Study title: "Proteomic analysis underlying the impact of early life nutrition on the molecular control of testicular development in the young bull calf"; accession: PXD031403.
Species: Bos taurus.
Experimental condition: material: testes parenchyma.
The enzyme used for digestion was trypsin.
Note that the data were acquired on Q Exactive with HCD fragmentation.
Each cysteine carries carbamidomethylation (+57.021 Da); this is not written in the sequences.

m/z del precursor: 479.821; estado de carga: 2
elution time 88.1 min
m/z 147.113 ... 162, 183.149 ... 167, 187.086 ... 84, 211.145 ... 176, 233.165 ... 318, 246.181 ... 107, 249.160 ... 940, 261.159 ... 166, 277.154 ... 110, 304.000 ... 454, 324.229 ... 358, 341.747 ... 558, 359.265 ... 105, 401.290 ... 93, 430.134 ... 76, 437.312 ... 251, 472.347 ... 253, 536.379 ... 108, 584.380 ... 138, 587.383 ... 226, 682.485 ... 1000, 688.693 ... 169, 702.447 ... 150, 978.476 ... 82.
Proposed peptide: LYPILLVK
Posterior probability: 99%
Calculated mass: 957.6263 Da
Intensity explained: 69%
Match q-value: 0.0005
From protein: Large ribosomal subunit protein mL55 (MRPL55, P0C2B8)
Location: 52-59
Observed mass: 957.627 Da
Order taken from the database: L1-Y2, P3-I4
Explained peaks:
ion	m/z
y1	147.11
y2	246.18
y3	359.27
y4	472.35
y6	682.49
y6²⁺	341.75
b2	277.15
a2	249.16
PI-CO internal	183.15
PI internal	211.15
PIL internal	324.23
PILL internal	437.31
PILLV internal	536.38